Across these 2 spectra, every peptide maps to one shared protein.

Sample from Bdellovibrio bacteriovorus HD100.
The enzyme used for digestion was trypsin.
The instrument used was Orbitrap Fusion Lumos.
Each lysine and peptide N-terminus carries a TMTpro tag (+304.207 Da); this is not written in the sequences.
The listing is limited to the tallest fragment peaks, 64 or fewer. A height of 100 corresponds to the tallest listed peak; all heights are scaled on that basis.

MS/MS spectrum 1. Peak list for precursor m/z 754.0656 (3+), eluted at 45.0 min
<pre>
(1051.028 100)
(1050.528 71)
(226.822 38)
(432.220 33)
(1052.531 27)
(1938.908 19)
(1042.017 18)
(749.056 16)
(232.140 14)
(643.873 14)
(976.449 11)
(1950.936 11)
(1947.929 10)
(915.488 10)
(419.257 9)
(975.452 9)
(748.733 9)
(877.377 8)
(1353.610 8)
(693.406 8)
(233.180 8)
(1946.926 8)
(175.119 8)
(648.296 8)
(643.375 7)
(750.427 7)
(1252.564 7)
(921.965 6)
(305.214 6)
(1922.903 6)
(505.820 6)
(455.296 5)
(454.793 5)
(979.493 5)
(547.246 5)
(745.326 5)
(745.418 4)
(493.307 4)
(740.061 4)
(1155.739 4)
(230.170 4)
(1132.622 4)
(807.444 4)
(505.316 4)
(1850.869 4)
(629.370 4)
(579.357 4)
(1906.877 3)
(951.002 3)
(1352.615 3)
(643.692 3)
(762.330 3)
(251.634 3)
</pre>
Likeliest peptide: NGKTFEVNNTDAEGR
Estimated confidence: very high, 99%
Ion assignments:
175.119 y1
232.140 y2
305.214 cleaved tag
419.257 b1
432.220 y4
454.793 b3++
455.296 b3++ isotope
505.316 b4++
547.246 y5
643.375 b6++
648.296 y6
762.330 y7
975.452 y9
976.449 y9 isotope
1352.615 y12

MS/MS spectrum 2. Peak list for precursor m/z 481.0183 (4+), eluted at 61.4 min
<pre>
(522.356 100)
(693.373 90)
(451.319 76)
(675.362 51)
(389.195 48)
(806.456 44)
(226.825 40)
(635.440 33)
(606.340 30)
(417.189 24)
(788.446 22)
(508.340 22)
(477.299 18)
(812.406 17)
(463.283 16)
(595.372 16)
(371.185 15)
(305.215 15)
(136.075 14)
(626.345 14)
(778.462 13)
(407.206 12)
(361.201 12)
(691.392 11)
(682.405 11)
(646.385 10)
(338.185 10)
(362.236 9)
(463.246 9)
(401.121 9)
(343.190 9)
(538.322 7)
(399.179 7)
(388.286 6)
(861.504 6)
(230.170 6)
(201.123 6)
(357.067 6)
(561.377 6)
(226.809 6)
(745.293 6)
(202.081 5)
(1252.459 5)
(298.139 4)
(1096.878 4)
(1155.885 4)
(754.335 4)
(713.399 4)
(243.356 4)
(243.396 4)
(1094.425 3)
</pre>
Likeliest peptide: GTYADLSNISSGK
Estimated confidence: very high, 99%
Ion assignments:
136.075 imm Y
305.215 cleaved tag
362.236 b1
451.319 y1
463.283 b2
508.340 y2
595.372 y3
626.345 b3
682.405 y4
778.462 y5-NH3
812.406 b5

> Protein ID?
Probable cytosol aminopeptidase (pepA, Q6MH10).

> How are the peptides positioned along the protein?
NGKTFEVNNTDAEGR (337-351), GTYADLSNISSGK (427-439).

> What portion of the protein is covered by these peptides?
28 of its 500 residues (6%).